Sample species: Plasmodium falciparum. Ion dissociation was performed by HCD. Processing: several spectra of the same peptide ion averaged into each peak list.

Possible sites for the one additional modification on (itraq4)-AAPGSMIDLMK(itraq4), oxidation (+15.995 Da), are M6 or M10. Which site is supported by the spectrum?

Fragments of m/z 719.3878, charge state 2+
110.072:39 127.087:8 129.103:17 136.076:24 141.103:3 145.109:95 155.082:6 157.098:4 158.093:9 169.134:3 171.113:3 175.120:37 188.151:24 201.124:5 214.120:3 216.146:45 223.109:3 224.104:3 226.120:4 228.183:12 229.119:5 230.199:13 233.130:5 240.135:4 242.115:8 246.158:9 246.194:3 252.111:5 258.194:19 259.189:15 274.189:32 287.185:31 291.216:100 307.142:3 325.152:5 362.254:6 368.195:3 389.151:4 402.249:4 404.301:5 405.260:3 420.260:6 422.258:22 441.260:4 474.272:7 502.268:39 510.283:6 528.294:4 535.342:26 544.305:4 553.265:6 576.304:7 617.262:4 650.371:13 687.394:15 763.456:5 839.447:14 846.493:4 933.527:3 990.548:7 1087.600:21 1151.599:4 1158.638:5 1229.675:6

Fits M6, not M10: y2 at 422.258, y3 at 535.342 and y4 at 650.371. M6 carries the modification: (itraq4)-AAPGSM(ox)IDLMK(itraq4).

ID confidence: very strong
Peak labels: 291.22 = y1 +K(itraq4), 422.26 = y2 +M, 535.34 = y3 +L, 650.37 = y4 +D, 763.46 = y5 +I, 1151.60 = y9, 576.30 = y9^2, 216.15 = b1 +(itraq4)-A, 287.19 = b2 +A, 441.26 = b4 +PG, 528.29 = b5 +S, 274.19 = y1-NH3, 846.49 = y6-CH4SO, 933.53 = y7-CH4SO, 990.55 = y8-CH4SO, 1087.60 = y9-CH4SO, 544.31 = y9-CH4SO^2, 1158.64 = y10-CH4SO, 510.28 = b5-H2O, 839.45 = b8-CH4SO, 188.15 = a1, 259.19 = a2, 687.39 = prec-CH4SO^2, 224.10 = int(PGS-H2O), 226.12 = int(APG), 242.12 = int(PGS), 389.15 = int(PGSM(ox)), 617.26 = int(PGSM(ox)ID), 145.11 = tag ion